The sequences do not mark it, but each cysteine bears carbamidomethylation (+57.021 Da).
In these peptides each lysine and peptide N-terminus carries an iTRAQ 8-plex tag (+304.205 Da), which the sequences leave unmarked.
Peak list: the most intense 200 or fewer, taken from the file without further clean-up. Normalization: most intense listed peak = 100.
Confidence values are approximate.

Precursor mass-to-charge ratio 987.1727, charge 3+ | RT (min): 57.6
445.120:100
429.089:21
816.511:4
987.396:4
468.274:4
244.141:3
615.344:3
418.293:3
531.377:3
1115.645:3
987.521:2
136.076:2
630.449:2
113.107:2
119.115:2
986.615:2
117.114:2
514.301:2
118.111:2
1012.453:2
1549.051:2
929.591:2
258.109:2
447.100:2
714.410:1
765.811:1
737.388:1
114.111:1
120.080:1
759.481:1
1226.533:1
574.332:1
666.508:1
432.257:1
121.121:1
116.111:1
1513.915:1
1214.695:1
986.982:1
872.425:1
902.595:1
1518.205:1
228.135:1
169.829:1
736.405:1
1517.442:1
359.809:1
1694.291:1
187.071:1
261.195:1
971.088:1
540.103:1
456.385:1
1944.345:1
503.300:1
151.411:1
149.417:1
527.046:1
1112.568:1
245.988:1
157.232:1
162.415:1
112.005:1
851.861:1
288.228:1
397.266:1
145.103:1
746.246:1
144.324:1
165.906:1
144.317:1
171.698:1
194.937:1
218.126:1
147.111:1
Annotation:
mz,ion
432.257,y4
503.300,y5
574.332,y6
737.388,y7
1012.453,y9
1226.533,y11
418.293,b1
531.377,b2
630.449,b3
759.481,b4
816.511,b5
929.591,b6
1115.645,b8
1214.695,b9
244.141,y2-H2O
136.076,imm. Y
113.107,tag reporter
114.111,tag reporter
116.111,tag reporter
117.114,tag reporter
118.111,tag reporter
119.115,tag reporter
121.121,tag reporter
Possible identities:
#1 ILVEGIGEVQEYVDVCDYAAGLSR (confidence 99%)
Elemental formula: C123[13C]7H207N32[15N]O43S
Calculated mass: 2958.4951 Da
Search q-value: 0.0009
Source protein: Alpha-aminoadipic semialdehyde dehydrogenase (Aldh7a1, Q64057)
Protein positions: 139-162

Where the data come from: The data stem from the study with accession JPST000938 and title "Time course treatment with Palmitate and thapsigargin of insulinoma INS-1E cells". Taxonomy: Rattus rattus. Sample conditions: material: INS-1E insulinoma cells; strain: INS-1E. The peptides result from digestion with trypsin. Instrument: LTQ Orbitrap Velos, HCD.